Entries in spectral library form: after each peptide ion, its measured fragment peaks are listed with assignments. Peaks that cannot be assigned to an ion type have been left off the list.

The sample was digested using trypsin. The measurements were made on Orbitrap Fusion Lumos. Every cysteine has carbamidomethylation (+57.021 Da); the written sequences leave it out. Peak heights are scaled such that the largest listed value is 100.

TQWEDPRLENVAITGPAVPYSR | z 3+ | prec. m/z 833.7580
155.0816; 4 "int(GP)"
159.0915; 5 "immonium W"
169.0975; 6 "int(PA)"
175.1183; 6 "y1"
202.1178; 3 "a2"
226.1186; 4 "int(GPA)"
230.1132; 33 "b2"
416.1895; 4 "b3"
505.2401; 15 "y4-NH3"
522.2662; 37 "y4"
610.3326; 9 "int(PRLEN)"
621.3305; 9 "y5"
635.2958; 6 "b10++"
692.3674; 5 "y6"
709.3996; 10 "int(PRLENV)"
720.3488; 3 "b12++"
789.4238; 47 "y7"
846.4484; 49 "y8"
911.5083; 3 "y17-H2O++"
947.4927; 60 "y9"
1060.5802; 11 "y10"
1131.6139; 11 "y11"
1368.6543; 6 "b11"
1439.6820; 11 "b12"
1840.0060; 100 "y17"
2270.1484; 24 "y20"
Assignment confidence: 0.99

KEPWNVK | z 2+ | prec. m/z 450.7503
129.1020; 100 "y1-H2O"
130.0860; 10 "y1-NH3"
147.1124; 16 "y1"
159.0916; 33 "immonium W"
240.1337; 20 "b2-H2O"
241.1169; 6 "b2-NH3"
246.1817; 5 "y2"
258.1431; 8 "b2"
322.1822; 9 "y5++"
360.2224; 17 "y3"
398.1811; 35 "int(PWN)"
497.2518; 13 "int(PWNV)"
546.2980; 11 "y4"
626.3195; 4 "y5-NH3"
638.2949; 4 "b5-NH3"
643.3553; 79 "y5"
754.3757; 11 "b6"
772.4005; 9 "y6"
Assignment confidence: 0.99

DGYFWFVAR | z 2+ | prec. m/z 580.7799
120.0805; 16 "immonium F"
136.0754; 100 "immonium Y"
145.0604; 2 "a2"
158.0919; 1 "y1-NH3"
159.0908; 5 "immonium W"
173.0557; 3 "b2"
175.1186; 14 "y1"
229.1297; 4 "y2-NH3"
246.1558; 6 "y2"
306.1595; 7 "int(FW-CO)"
308.1228; 3 "a3"
328.1961; 2 "y3-NH3"
334.1541; 12 "int(FW)"
336.1178; 20 "b3"
345.2228; 10 "y3"
433.2234; 1 "int(WFV)"
455.1916; 1 "a4"
475.2637; 3 "y4-NH3"
481.2239; 3 "int(FWF)"
483.1857; 1 "b4"
492.2917; 49 "y4"
661.3435; 5 "y5-NH3"
678.3704; 91 "y5"
825.4381; 77 "y6"
988.5006; 3 "y7"
Assignment confidence: 0.99